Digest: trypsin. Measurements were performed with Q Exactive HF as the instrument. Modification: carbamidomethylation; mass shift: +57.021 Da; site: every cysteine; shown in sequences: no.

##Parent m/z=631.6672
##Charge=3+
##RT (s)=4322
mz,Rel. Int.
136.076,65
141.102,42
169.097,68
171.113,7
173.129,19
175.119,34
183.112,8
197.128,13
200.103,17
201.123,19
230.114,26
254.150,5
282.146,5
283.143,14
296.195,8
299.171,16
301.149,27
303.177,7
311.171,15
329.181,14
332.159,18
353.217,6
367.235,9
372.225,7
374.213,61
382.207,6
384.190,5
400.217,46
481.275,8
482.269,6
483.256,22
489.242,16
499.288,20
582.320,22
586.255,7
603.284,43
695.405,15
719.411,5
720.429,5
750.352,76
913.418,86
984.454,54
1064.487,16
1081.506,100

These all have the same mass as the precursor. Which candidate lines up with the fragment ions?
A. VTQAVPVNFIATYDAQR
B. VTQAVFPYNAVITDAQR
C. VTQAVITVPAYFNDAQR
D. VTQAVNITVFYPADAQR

C, which is VTQAVITVPAYFNDAQR. Matched ions (b and y): 9 for A, 8 for B, 13 for C and 8 for D.

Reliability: very high
Peaks accounted for: y9 = 1081.506; y7 = 913.418; y6 = 750.352; internal-PA = 169.097; Imm-Y = 136.076; y3 = 374.213; y8 = 984.454; b4 = 400.217; y5 = 603.284; internal-PA-CO = 141.102; y1 = 175.119; internal-TQA = 301.149; internal-TQ = 230.114; b5 = 499.288; b2 = 201.123; a2 = 173.129; internal-PAY = 332.159; internal-QA = 200.103; internal-QAV = 299.171; y4 = 489.242; y9-NH3 = 1064.487; b3-H2O = 311.171; b7-H2O = 695.405; b3 = 329.181; internal-VP = 197.128; b2-H2O = 183.112; b5-H2O = 481.275; y5-NH3 = 586.255; internal-AV = 171.113; y2 = 303.177; a4 = 372.225; b4-H2O = 382.207